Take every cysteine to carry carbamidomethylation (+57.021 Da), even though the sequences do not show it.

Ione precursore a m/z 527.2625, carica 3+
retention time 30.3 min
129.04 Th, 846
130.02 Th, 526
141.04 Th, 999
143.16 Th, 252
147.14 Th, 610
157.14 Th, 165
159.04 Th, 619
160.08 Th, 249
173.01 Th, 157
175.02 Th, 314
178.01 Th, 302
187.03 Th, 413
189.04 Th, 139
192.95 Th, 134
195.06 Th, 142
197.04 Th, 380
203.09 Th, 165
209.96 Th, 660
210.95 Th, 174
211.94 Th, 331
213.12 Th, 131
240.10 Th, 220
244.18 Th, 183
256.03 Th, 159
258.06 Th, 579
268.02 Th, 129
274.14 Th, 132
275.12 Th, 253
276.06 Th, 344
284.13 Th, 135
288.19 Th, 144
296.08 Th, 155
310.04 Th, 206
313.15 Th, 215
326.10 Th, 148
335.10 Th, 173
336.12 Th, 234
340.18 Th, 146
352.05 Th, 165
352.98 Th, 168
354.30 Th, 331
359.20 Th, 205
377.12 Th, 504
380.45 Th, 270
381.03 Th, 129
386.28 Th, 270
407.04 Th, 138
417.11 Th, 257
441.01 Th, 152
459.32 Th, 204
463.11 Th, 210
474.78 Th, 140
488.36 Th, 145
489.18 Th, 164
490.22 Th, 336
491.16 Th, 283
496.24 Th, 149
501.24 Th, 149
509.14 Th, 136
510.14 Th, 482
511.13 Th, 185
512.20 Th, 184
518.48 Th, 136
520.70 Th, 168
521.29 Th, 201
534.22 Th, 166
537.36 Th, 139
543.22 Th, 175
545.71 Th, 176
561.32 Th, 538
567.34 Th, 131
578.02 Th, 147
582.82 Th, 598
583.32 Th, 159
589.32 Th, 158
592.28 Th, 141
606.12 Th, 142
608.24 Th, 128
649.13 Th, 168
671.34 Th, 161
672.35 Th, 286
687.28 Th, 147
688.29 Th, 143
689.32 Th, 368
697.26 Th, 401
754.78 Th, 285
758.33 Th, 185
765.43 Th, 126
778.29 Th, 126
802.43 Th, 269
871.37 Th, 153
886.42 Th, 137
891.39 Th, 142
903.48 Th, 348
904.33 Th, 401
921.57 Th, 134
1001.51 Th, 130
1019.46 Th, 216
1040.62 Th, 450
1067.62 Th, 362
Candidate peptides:
  ADSEHHTLQALTEK (confidence 0.99)
Modifications: none
Formula: C66H106N20O25
Calculated mass: 1578.7638 Da
Error: +1.2 ppm
Intensity explained: 35%
Cleavages seen: 13 of 13
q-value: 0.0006
Fragment assignments:
147.14 → y1
276.06 → y2
377.12 → y3
490.22 → y4
561.32 → y5
689.32 → y6
802.43 → y7
903.48 → y8
1040.62 → y9
520.70 → y9 2+
589.32 → y10 2+
697.26 → y12 2+
754.78 → y13 2+
187.03 → b2
274.14 → b3
778.29 → b7
891.39 → b8
1019.46 → b9
510.14 → b9 2+
545.71 → b10 2+
129.04 → y1-H2O
359.20 → y3-H2O
671.34 → y6-H2O
672.35 → y6-NH3
256.03 → b3-H2O
159.04 → a2

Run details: Peptides were generated by digestion with trypsin. Method used for fragmentation: HCD. Fragment tolerance: 0.5 m/z.